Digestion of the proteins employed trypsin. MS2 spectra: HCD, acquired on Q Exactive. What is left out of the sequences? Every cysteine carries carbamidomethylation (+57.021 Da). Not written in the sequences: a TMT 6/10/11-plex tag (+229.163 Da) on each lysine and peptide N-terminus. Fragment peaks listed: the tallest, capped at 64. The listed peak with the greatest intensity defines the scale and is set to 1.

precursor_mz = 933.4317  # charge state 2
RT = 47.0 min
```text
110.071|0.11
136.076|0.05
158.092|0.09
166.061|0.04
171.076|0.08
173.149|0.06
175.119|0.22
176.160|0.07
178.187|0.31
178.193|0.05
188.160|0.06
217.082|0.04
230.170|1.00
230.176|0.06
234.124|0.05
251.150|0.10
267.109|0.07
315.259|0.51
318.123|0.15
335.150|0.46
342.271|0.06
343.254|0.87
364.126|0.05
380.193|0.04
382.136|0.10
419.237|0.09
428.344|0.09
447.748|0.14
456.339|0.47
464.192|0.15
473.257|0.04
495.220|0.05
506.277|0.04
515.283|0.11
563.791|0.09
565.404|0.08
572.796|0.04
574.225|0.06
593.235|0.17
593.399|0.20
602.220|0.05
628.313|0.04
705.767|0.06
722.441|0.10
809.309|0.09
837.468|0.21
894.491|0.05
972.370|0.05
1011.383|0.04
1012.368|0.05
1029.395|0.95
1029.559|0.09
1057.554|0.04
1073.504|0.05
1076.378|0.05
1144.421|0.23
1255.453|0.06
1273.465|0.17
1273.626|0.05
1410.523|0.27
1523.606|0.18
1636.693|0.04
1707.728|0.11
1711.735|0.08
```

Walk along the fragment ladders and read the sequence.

The 2+ precursor at m/z 933.4317 corresponds to a neutral mass of 1864.849 Da.

Here is the y series, read from the C-terminus and starting from water plus a proton (19.018):
y1 175.119: +156.101 = R
y2 335.150: +160.031 = C(+57.02)
y3 464.192: +129.042 = E
y4 593.235: +129.043 = E
y6 809.309: +216.074 = a gap that could be D + T, or E + S
y7 972.370: +163.061 = Y
y8 1029.395: +57.025 = G
y9 1144.421: +115.026 = D
y10 1273.465: +129.044 = E
y11 1410.523: +137.058 = H
y12 1523.606: +113.083 = L/I
MH+ - last y ion: 342.25 = L/I with the terminal +229.16

In the b series, reading runs from the N-terminus and begins at a proton (1.007):
b1 343.254: +342.247 = L/I with the terminal +229.16
b2 456.339: +113.085 = L/I
b3 593.399: +137.060 = H
b4 722.441: +129.042 = E
b5 837.468: +115.027 = D
b6 894.491: +57.023 = G
b7 1057.554: +163.063 = Y
b9 1273.626: +216.072 = a gap that could be D + T, or E + S

Reading, N- to C-terminus: LLHEDGY{216.072}EECR (unresolved stretches are given as masses). Mass does not tell L from I, so L stands for either.

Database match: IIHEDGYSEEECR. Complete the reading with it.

The gap of 216.072 is SE, calculated 216.075.
Whole peptide: calculated 1864.846 Da, measured 1864.849.

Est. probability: 99%
Assignments: 175.119 = y1; 335.150 = y2; 464.192 = y3; 593.235 = y4; 809.309 = y6; 972.370 = y7; 1029.395 = y8; 1144.421 = y9; 1273.465 = y10; 1410.523 = y11; 705.767 = y11 2+; 1523.606 = y12; 343.254 = b1; 456.339 = b2; 593.399 = b3; 722.441 = b4; 837.468 = b5; 894.491 = b6; 447.748 = b6 2+; 1057.554 = b7; 572.796 = b8 2+; 1273.626 = b9; 158.092 = y1-NH3; 318.123 = y2-NH3; 1011.383 = y8-H2O; 1012.368 = y8-NH3; 1255.453 = y10-H2O; 563.791 = b8-H2O 2+; 628.313 = b9-H2O 2+; 315.259 = a1; 428.344 = a2; 565.404 = a3; 1029.559 = a7; 217.082 = internal-SE; 251.150 = internal-IH; 267.109 = internal-HE; 364.126 = internal-HED-H2O; 380.193 = internal-IHE; 382.136 = internal-HED; 495.220 = internal-IHED; 110.071 = imm H; 136.076 = imm Y; 230.170 = cleaved tag